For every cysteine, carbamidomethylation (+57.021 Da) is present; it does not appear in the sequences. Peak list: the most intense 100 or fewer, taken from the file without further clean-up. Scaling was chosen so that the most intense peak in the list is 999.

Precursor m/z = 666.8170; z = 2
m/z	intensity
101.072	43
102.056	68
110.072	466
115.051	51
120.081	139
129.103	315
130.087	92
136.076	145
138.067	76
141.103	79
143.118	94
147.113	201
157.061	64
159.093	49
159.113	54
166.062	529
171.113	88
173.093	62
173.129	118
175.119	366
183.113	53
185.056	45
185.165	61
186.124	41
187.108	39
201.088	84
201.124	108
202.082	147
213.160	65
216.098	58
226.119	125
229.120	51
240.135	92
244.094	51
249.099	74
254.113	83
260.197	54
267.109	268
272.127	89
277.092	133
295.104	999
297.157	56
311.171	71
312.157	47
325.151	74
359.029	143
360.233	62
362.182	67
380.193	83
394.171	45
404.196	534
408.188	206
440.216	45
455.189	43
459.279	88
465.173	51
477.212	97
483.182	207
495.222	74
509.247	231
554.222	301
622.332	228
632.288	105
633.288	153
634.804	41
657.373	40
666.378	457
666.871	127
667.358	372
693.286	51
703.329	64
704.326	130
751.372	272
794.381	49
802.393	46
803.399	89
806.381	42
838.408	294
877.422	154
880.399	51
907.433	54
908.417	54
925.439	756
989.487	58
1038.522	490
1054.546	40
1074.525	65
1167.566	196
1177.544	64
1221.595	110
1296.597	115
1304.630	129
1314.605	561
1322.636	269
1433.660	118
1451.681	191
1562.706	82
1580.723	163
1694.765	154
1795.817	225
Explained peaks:
imm(E): 102.056
imm(H): 110.072
imm(Y): 136.076
a1: 138.067
int. LG-28: 143.118
b1: 166.062
int. LG: 171.113
int. LS-28: 173.129
y1: 175.119
int. LS-18: 183.113
int. LS: 201.124
a2: 267.109
b2-18: 277.092
b2: 295.104
a3: 380.193
b3: 408.188
b4-18: 477.212
b4: 495.222
y4: 509.247
y5: 622.332
b6-18: 693.286
y6: 751.372
y7: 838.408
y8-18: 907.433
y8-17: 908.417
y8: 925.439
y9: 1038.522
y10: 1167.566
Interpretation: [Formyl]-HELSSELGYNR (90%)
Monoisotopic mass: 1331.6106 Da | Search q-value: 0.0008 | Taxon: Sordaria macrospora | Observed mass: 1331.619 Da | Order not shown by the fragments: G8-N10

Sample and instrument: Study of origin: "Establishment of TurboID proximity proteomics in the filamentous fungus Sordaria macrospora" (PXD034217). The material is from Sordaria macrospora. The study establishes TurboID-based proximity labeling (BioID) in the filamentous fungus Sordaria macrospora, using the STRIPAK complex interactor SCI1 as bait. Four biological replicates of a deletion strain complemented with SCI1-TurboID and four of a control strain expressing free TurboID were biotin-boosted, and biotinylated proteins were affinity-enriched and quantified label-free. Sample details: material: mycelium; medium: Sordaria Westergaard's medium with 50 nM biotin and 40 mg/L arginine; time: 4 days growth; treatment: biotin boost 10 µM, 30 min; extract: biotin affinity purification (Strep-Tactin). Cleaved with trypsin. Acquisition was done on Q Exactive HF. Charge deconvolution was applied to those fragments whose charge was readable.